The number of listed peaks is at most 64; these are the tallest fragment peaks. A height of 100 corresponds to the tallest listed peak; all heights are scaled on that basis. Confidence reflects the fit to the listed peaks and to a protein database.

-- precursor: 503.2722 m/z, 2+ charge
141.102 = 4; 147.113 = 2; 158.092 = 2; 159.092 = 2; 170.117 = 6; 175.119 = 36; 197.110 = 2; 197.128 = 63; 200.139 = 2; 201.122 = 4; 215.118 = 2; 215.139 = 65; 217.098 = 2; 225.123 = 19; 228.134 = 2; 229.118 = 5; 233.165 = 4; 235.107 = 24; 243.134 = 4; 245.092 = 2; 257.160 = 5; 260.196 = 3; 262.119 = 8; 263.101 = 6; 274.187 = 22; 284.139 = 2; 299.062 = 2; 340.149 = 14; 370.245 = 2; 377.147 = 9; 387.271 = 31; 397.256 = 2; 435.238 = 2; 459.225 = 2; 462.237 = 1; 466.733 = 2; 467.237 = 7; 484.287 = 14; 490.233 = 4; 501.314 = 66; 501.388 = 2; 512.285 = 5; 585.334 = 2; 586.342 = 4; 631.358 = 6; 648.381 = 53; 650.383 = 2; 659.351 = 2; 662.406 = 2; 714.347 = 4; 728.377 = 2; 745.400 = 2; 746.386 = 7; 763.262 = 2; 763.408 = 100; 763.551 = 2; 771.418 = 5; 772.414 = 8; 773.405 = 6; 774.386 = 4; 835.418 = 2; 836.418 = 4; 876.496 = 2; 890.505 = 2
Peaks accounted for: y1 +R 175.119, y2 +V 274.187, y3 +L 387.271, y4 +N 501.314, y5 +F 648.381, y6 +D 763.408, y7 +I 876.496, b2 +EI 243.134, y1-NH3 158.092, y2-NH3 257.160, y3-NH3 370.245, y4-NH3 484.287, y5-NH3 631.358, y6-H2O 745.400, y6-NH3 746.386, b2-H2O 225.123, b3-H2O 340.149, b6-H2O 714.347, a2 215.139, internal NL-CO 200.139, internal ID-CO 201.122, internal NL 228.134, internal ID 229.118, internal DF-CO 235.107, internal FN 262.119, internal DF 263.101, internal DFN 377.147, internal IDFN 490.233
Rank 1: EIDFNLVR [99%]
Modifications: none; Error: +0.7 ppm; Explained intensity: 76%; Bonds covered: 7 of 7; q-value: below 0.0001; Source protein: DNA topoisomerase 1 (topA, A0A1Z3NAT3); Location: 148-155; Organism: Bdellovibrio bacteriovorus; Measured neutral mass: 1004.530 Da

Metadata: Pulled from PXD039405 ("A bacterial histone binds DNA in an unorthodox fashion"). Recorded for this sample: organism: Bdellovibrio bacteriovorus; material: cells; extract: whole cell extract; method: Q Exactive, HCD, 120 min gradient. Protein digestion was performed with trypsin. The peptide ions were fragmented by HCD.